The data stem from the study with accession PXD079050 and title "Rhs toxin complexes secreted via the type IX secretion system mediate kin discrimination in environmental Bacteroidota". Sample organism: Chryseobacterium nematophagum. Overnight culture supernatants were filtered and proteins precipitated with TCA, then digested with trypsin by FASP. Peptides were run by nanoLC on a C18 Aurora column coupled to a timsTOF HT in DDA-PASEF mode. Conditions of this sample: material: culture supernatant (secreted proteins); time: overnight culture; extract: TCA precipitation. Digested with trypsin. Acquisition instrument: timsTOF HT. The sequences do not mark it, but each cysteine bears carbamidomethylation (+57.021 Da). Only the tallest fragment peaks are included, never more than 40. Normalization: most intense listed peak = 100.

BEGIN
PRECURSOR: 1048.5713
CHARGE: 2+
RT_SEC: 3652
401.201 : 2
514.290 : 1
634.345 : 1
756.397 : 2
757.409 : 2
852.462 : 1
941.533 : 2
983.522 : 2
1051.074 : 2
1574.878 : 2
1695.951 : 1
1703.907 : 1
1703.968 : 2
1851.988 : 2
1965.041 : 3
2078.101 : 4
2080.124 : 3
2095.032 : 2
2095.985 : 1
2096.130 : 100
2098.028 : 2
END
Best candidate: SAELLKDALTQYKLEFNL
Estimated probability: 0.90
Mods: none
Molecular formula: C96H154N22O30
Calculated mass: 2095.1201 Da
Bond coverage: 7 of 17
Neutral mass: 2095.128 Da
Order not shown by the fragments: S1-L4, K6-D7, A8-L9, T10-L14, F16-N17
Assignments: 401.201 -> b4; 514.290 -> b5; 757.409 -> b7; 852.462 -> b15^2; 941.533 -> b9; 1574.878 -> b14; 1695.951 -> y14; 1703.907 -> b15; 1965.041 -> b17; 2096.130 -> parent